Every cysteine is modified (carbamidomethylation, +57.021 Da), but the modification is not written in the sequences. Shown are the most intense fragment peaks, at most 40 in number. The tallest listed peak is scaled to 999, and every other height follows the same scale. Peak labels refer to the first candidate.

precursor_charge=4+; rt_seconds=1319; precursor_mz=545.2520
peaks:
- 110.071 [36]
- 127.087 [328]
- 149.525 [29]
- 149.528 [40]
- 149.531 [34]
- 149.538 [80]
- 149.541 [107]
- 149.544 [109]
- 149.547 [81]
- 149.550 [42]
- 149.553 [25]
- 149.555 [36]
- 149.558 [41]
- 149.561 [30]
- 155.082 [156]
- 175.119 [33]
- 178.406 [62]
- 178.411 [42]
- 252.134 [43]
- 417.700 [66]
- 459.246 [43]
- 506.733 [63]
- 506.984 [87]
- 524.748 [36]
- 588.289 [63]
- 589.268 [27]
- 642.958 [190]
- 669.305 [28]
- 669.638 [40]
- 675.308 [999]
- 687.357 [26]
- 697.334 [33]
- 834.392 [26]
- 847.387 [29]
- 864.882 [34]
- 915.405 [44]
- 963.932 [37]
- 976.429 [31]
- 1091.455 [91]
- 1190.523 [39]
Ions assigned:
  175.119 y1 +R
  459.246 y3 +FH
  588.289 y4 +E
  687.357 y5 +V
  847.387 y6 +C
  976.429 y7 +E
  1091.455 y8 +D
  1190.523 y9 +V
  864.882 y14++
  915.405 y15++ +T
  963.932 y16++ +P
  642.958 y16+++
  675.308 y17+++ +P
  506.733 y17++++
  155.082 b2 +GP
  252.134 b3 +P
  127.087 a2
  110.071 imm. H
  506.984 y17++++ 13C
Assignment: GPPPTNGVMHVDECVEFHR (confidence 0.99)
PTMs: only the fixed ones | Chemical formula: C93H140N28O29S2 | Calculated mass: 2176.9782 Da | Error: +0.3 ppm | Matched intensity: 70% | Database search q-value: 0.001 | Protein match: Cytoplasmic FMR1-interacting protein 2 (CYFIP2, Q96F07) | Neutral mass: 2176.979 Da

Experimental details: Biological source: Homo sapiens. Cross-linking mass spectrometry was used to capture protein interactions within the DMXL1 complex, which relates to V-ATPase. DMXL1 tagged with mNeonGreen was affinity-purified from U2OS cells and the immune complexes were cross-linked on beads with DSSO. Proteins were digested with trypsin. The fragmentation method was HCD, and the measurements were made on Orbitrap Fusion Lumos.